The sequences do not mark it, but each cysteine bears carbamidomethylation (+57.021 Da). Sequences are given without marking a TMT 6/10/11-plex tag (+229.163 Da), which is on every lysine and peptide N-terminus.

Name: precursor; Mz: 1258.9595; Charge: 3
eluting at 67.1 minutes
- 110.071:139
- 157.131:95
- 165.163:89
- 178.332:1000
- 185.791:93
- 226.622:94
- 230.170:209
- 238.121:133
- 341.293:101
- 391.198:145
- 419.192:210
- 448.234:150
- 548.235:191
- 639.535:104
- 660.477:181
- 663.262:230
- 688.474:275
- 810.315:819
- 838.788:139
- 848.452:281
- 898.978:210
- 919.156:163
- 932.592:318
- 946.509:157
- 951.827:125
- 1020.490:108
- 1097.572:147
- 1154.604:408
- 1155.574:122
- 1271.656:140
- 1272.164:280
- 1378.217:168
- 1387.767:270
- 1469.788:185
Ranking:
- TKPFPWGDGNHTLFHNPHVNPLPTGYEDE (0.90)
Modified residues: only the fixed ones
Chemical formula: C168[13C]8H250N42[15N]2O49
Precursor mass error: -1.7 ppm
Cleavages seen: 10 of 28
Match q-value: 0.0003
Protein: Cytochrome c oxidase subunit 6A1, mitochondrial (COX6A1, P12074)
Taxon: Homo sapiens
Observed mass: 3773.857 Da
Order not shown by the fragments: T1-K2, P3-F4, P5-D8, G9-H11, L13-H15, P17-H18, V19-N20, P21-L22, P23-E29
Marked peaks: 110.071 [imm H], 230.170 [cleaved tag], 419.192 [int PTGY], 548.235 [int PTGYE], 660.477 [a(2)], 663.262 [int PTGYED], 688.474 [b(2)], 810.315 [y(7)], 848.452 [b(11)++], 898.978 [b(12)++], 932.592 [b(4)], 946.509 [b(13)-H2O++], 1097.572 [b(15)++], 1154.604 [b(16)++], 1271.656 [b(18)++], 1272.164 [b(18)++ M+1], 1378.217 [b(20)++], 1387.767 [b(8)]

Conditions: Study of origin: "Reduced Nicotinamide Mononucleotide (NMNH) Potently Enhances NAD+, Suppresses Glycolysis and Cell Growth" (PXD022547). The sample analysed here came from Homo sapiens. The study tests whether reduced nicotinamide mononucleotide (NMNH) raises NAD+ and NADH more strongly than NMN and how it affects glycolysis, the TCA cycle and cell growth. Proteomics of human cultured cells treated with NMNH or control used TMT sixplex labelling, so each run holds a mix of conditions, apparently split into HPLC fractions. Experimental condition: material: cultured cells. Proteolysis was carried out with trypsin. Instrument = Orbitrap Fusion Lumos; fragmentation = HCD.